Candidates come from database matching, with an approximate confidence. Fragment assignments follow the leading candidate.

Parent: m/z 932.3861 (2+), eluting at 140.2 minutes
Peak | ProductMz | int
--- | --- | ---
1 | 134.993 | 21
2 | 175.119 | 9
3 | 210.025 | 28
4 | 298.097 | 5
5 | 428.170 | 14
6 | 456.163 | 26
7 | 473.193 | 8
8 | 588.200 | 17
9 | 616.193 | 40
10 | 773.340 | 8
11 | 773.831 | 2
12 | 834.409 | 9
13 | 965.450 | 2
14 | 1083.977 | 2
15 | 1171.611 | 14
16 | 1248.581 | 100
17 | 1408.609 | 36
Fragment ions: {"175.119": "y1 +R", "834.409": "y7", "965.450": "y8 +M", "1248.581": "y10 +PW", "1408.609": "y11 +C(cam)", "773.340": "y12 2+ +H", "456.163": "b4", "616.193": "b5 +C(cam)", "428.170": "a4", "588.200": "a5", "298.097": "int. HC(cam)"}
Suggested sequence: SC(cam)AHC(cam)PWMAMNTLER - 0.90
Molecular formula: C76H118N24O23S4
Monoisotopic mass: 1862.7685 Da
Precursor error: -5.8 ppm
Share of listed intensity explained: 78%
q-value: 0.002
Taxon: Pseudomonas putida
Order not shown by the fragments: S1-A3, P6-W7, A9-E14

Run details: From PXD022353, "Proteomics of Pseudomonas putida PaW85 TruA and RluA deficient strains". Organism(s): Pseudomonas putida KT2440. Sample conditions: strain: PaW85 (KT2440 isogenic); material: whole cells; genotype: rluA deletion; medium: M9 glucose + casamino acids; time: mid-log phase. Digested with trypsin. Instrument of acquisition: LTQ Orbitrap XL.